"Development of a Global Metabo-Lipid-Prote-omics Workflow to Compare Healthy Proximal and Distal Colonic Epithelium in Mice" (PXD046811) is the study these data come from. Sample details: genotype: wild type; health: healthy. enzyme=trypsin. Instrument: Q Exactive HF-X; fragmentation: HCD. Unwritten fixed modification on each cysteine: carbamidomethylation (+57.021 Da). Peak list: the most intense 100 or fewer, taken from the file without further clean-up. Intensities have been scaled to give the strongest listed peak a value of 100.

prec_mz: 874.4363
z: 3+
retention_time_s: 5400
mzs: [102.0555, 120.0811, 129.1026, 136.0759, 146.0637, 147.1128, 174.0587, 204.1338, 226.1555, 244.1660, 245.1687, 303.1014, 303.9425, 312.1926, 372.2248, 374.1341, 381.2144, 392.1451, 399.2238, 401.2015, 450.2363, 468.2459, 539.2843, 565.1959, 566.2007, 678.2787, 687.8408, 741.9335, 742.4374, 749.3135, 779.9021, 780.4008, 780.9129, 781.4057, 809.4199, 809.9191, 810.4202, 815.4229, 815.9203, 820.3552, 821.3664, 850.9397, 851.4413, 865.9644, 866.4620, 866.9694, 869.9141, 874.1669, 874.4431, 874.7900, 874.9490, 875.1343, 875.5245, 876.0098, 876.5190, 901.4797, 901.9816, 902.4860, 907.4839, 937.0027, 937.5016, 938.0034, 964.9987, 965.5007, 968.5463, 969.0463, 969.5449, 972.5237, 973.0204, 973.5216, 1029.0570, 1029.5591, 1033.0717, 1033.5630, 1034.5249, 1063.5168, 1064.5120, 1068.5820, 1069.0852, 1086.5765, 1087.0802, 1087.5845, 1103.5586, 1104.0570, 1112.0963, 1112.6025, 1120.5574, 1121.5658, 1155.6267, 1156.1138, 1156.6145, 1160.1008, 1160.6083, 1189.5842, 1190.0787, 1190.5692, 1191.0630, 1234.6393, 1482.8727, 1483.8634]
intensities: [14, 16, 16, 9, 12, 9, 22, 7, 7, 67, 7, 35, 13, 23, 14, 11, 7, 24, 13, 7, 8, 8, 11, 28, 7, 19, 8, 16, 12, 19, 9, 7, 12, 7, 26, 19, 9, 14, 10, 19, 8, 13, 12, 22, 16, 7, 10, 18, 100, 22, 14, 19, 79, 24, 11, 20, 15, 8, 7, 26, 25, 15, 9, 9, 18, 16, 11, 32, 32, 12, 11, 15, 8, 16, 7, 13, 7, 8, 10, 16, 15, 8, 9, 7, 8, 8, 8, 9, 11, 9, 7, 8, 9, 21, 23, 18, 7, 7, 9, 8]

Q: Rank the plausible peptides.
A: (ac)-MEFDLAAALGPGSKKPEGAGHVGDPK
Estimated confidence: near certain, 99%
Next best: -

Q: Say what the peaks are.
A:
102.0555: imm. E
120.0811: imm. F
129.1026: y1-H2O
146.0637: a1
147.1128: y1
174.0587: b1
226.1555: y2-H2O
244.1660: y2
245.1687: y2 isotope
303.1014: b2
374.1341: internal EFD-H2O
392.1451: internal EFD
565.1959: b4
566.2007: b4 isotope
678.2787: b5
749.3135: b6
779.9021: b15^2+
780.4008: b15^2+ isotope
780.9129: y16^2+
809.4199: y17^2+
809.9191: y17^2+ isotope
810.4202: y17^2+ 2nd isotope
820.3552: b7
865.9644: y18^2+
866.4620: y18^2+ isotope
866.9694: y18^2+ 2nd isotope
874.4431: parent^3+
901.4797: y19^2+
901.9816: y19^2+ isotope
902.4860: y19^2+ 2nd isotope
937.0027: y20^2+
937.5016: y20^2+ isotope
938.0034: y20^2+ 2nd isotope
972.5237: y21^2+
973.0204: y21^2+ isotope
973.5216: y21^2+ 2nd isotope
1029.0570: y22^2+
1029.5591: y22^2+ isotope
1063.5168: y11
1064.5120: y11 isotope
1086.5765: y23^2+
1087.0802: y23^2+ isotope
1087.5845: y23^2+ 2nd isotope
1103.5586: b22^2+
1104.0570: b22^2+ isotope
1160.1008: y24^2+
1160.6083: y24^2+ isotope
1189.5842: b24^2+
1190.0787: b24^2+ isotope

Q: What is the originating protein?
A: RIKEN cDNA 2200002D01 gene (2200002D01Rik, Q9D809), residues 1 to 26 (shared; other genes: 1).